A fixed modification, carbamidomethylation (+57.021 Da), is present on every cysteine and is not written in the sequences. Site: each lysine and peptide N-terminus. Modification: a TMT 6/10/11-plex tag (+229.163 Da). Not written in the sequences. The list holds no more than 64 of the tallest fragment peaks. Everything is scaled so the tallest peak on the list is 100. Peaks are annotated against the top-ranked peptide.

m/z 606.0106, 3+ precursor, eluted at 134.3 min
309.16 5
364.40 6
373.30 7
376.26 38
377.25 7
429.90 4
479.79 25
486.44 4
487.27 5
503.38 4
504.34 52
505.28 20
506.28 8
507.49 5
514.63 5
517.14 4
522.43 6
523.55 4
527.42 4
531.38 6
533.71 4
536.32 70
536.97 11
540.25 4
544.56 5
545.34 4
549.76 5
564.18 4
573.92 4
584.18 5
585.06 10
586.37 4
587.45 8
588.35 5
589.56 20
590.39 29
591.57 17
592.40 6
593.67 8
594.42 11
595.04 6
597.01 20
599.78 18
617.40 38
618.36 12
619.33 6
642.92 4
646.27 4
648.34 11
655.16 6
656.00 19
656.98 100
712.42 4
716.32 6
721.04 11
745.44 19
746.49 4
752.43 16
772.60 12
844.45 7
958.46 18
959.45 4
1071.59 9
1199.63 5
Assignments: 656.98 b9²⁺, 536.32 b7²⁺, 504.34 y2, 376.26 y1, 617.40 y3, 479.79 b6²⁺, 505.28 y2 isotope, 745.44 y4, 958.46 b6, 618.36 y3 isotope, 648.34 b9-H2O²⁺ or b9-NH3²⁺, 721.04 b10²⁺, 1071.59 b7, 587.45 b3, 373.30 y4²⁺, 844.45 b5, 377.25 y1 isotope, 716.32 b4, 309.16 y3²⁺, 1199.63 b8, 746.49 y4 isotope, 429.90 y5²⁺, 959.45 b6 isotope
Peptide: DLEEQNLQLQK
P(correct): 99%
Formula: C73[13C]8H136N18[15N]2O26; Monoisotopic mass: 1815.0144 Da; Precursor mass error: -2.4 ppm

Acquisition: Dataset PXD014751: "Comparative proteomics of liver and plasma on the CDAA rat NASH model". This sample is of Rattus norvegicus origin. Experimental condition: strain: Han Wistar (RjHan:WI); time: 12 weeks on diet; diet: CDAA and CSAA animals mixed in one TMT plex. The proteins had been digested by trypsin. Instrument and fragmentation method: Orbitrap Fusion Lumos, CID. Low-resolution MS/MS; allow 0.5 m/z on fragment masses.